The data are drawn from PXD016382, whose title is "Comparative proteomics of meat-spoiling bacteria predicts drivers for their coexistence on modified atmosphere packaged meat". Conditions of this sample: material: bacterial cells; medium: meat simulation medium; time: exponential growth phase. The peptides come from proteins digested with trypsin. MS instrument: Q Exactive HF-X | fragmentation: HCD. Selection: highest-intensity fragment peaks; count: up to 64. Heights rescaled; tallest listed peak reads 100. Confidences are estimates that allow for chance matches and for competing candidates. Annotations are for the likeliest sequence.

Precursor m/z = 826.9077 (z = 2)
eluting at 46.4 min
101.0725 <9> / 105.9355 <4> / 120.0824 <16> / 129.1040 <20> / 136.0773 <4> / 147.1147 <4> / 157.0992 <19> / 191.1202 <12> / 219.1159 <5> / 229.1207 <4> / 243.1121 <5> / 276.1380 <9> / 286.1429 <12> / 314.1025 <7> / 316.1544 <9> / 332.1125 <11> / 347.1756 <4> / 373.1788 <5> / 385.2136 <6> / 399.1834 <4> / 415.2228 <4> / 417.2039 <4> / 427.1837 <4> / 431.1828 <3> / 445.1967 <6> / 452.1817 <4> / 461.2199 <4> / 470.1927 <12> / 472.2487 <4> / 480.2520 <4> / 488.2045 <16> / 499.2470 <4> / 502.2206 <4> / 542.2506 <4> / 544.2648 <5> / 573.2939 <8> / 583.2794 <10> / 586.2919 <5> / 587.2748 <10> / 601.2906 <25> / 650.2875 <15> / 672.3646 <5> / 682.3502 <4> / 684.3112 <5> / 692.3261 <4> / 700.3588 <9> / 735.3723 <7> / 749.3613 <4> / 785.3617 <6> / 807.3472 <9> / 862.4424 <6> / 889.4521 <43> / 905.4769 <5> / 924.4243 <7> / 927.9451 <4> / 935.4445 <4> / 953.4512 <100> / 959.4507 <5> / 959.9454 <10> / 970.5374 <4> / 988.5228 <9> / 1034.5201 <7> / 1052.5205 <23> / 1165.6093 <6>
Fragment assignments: 120.0824 imm F | 129.1040 a2 | 147.1147 y1 | 157.0992 b2 | 191.1202 int AF-CO | 219.1159 int AF | 229.1207 int VE | 286.1429 b3 | 314.1025 int ESD-H2O | 316.1544 int VES | 332.1125 int ESD | 373.1788 b4 | 415.2228 int SDIV | 431.1828 int VESD | 445.1967 int ESDI | 470.1927 b5-H2O | 480.2520 y4 | 488.2045 b5 | 573.2939 a6 | 583.2794 b6-H2O | 601.2906 b6 | 672.3646 a7 | 682.3502 b7-H2O | 684.3112 y6 | 700.3588 b7 | 785.3617 y7 | 889.4521 y9-CH4SO | 935.4445 y9-H2O | 953.4512 y9 | 988.5228 y10-CH4SO | 1034.5201 y10-H2O | 1052.5205 y10 | 1165.6093 y11
Proposed sequence: GVESDIVPATGM[Oxidation]AFDK
Chance of being right: 99%
PTMs: oxidation on M12; Theoretical neutral mass: 1651.7763 Da; Explained intensity: 71%; Bond coverage: 10 of 15; Source protein: UDP-N-acetylglucosamine--N-acetylmuramyl-(pentapeptide) pyrophosphoryl-undecaprenol N-acetylglucosamine transferase (murG, A0AB35FYG8); Organism: Leuconostoc gelidum; Precursor neutral mass: 1651.801 Da